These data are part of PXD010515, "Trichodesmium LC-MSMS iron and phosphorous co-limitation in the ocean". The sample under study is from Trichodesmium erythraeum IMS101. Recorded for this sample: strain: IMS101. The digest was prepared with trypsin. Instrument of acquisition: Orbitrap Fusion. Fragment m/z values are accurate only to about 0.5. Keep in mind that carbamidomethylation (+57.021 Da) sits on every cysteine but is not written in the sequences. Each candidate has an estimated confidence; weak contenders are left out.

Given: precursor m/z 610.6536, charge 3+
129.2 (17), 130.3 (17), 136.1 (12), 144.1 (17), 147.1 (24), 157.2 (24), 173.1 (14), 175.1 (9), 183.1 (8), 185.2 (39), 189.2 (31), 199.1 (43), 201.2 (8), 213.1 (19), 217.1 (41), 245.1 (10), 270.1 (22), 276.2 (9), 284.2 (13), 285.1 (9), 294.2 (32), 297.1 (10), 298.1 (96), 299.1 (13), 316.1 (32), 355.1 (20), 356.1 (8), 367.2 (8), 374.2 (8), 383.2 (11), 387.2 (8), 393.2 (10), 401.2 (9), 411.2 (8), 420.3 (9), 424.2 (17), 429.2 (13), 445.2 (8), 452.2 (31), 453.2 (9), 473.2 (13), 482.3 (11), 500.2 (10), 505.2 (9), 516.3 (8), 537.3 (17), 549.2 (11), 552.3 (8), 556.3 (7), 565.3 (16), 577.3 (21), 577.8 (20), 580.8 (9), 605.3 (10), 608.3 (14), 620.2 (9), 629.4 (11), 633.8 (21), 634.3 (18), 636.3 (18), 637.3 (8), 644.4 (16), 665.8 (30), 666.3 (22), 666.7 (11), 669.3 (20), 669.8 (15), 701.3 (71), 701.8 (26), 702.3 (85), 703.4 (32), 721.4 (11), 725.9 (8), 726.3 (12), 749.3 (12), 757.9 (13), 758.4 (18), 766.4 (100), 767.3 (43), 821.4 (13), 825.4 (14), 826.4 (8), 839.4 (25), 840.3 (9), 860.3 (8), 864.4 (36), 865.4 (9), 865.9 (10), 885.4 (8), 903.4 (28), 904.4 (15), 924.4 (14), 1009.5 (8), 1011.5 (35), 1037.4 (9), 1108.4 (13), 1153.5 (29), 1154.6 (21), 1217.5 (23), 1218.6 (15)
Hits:
#1 DTVLALGGSLHPM[Oxidation]EVFK | confident, 99%
Molecular formula: C82H132N20O25S
Calculated monoisotopic mass: 1828.9393 Da
Backbone bonds with an ion: 13 of 16
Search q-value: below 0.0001
Protein match: oligopeptidase A (Tery_4649, Q10VV5)
Taxon: Trichodesmium erythraeum
Observed mass: 1828.939 Da
Peak identities:
- 147.1: y1
- 189.2: a2
- 199.1: b2-H2O
- 217.1: b2
- 276.2: y2-H2O
- 294.2: y2
- 298.1: b3-H2O
- 316.1: b3
- 393.2: y3
- 411.2: b4-H2O
- 429.2: b4
- 452.2: y7 2+
- 482.3: b5-H2O
- 505.2: y4-NH3
- 552.3: y9 2+
- 580.8: y10 2+
- 665.8: y12 2+
- 669.3: y5
- 701.3: y13 2+
- 758.4: y14 2+
- 766.4: y6
- 767.3: y6 iso1
- 885.4: y7-H2O
- 903.4: y7
- 904.4: y7 iso1
- 1217.5: y11
- 1218.6: y11 iso1